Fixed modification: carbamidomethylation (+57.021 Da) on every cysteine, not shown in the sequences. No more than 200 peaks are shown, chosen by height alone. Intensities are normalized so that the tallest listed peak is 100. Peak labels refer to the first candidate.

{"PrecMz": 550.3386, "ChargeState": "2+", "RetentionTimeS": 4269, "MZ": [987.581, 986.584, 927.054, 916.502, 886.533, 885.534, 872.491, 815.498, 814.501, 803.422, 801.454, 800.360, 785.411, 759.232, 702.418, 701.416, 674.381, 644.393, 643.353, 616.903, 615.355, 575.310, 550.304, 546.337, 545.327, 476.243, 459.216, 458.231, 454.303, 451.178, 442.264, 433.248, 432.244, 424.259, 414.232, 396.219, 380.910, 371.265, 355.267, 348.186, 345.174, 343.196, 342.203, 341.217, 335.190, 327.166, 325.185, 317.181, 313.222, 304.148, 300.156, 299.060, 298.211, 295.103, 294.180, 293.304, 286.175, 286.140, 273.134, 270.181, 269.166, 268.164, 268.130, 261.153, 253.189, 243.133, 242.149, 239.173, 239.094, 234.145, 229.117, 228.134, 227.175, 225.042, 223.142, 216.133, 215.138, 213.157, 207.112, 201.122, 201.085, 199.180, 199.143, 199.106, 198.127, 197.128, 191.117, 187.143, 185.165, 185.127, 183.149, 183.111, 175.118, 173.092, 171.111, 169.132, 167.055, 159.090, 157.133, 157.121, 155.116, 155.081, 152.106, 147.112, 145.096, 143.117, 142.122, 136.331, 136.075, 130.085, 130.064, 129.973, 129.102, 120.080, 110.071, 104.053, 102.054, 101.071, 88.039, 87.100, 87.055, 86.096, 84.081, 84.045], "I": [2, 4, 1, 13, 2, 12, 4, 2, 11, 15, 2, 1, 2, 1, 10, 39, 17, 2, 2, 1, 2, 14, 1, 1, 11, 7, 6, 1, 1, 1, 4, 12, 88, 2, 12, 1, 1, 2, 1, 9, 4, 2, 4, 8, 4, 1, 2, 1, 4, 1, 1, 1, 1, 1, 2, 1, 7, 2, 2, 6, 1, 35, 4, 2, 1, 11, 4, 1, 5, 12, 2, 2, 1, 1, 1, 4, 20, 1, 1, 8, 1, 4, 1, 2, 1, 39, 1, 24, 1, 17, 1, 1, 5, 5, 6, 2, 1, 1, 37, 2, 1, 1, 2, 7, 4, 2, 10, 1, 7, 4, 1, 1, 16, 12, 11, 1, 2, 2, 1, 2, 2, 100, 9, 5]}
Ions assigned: 84.081 is Imm-K-NH3 | 86.096 is Imm-L/I | 87.100 is Imm-L/I M+1 | 129.102 is y1-H2O | 130.085 is y1-NH3 | 143.117 is int IG-CO | 145.096 is int TA-CO | 147.112 is y1 | 155.081 is int TA-H2O | 171.111 is int IG | 173.092 is int TA | 185.165 is int VI-CO | 187.143 is a2 | 197.128 is b2-H2O | 199.106 is int PT | 213.157 is int VI | 215.138 is b2 | 216.133 is y2-H2O | 234.145 is y2 | 242.149 is int AIG | 268.130 is int PTS-H2O | 268.164 is b3-H2O | 269.166 is b3-H2O M+1 | 270.181 is int IGV | 286.140 is int PTS | 286.175 is b3 | 317.181 is y3-H2O | 335.190 is y3 | 341.217 is int AIGV | 342.203 is y7-H2O(2+) | 343.196 is int TAIG | 414.232 is y4-H2O | 432.244 is y4 | 433.248 is y4 M+1 | 545.327 is y5 | 644.393 is y6 | 701.416 is y7 | 702.418 is y7 M+1 | 814.501 is y8 | 815.498 is y8 M+1 | 885.534 is y9 | 886.533 is y9 M+1 | 986.584 is y10 | 987.581 is y10 M+1
Candidate peptides:
1. ITAIGVIPTSK: near certain, 99%
Mods: none
Calculated mass: 1098.6649 Da
Error: -2.0 ppm
Matched intensity: 64%
Backbone bonds with an ion: 10 of 10
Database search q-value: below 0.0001
Organism: Mytilus edulis
Observed mass: 1098.663 Da
Order not shown by the fragments: none
Likely also present: ALLEVVQSGGK, charge 2, m/z 550.82; its peaks: 185.127 is b2 | 261.153 is y3 | 298.211 is b3 | 348.186 is y4 | 476.243 is y5 | 575.310 is y6 | 674.381 is y7 | 803.422 is y8 | 916.502 is y9

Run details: Taxon: Mytilus edulis. Recorded for this sample: material: digestive gland mitochondria; extract: phosphoprotein enrichment; treatment: hypoxia-reoxygenation (10 min anoxia, 15 min reoxygenation). Peptides were produced with trypsin as the protease. Instrument for these spectra: Q Exactive.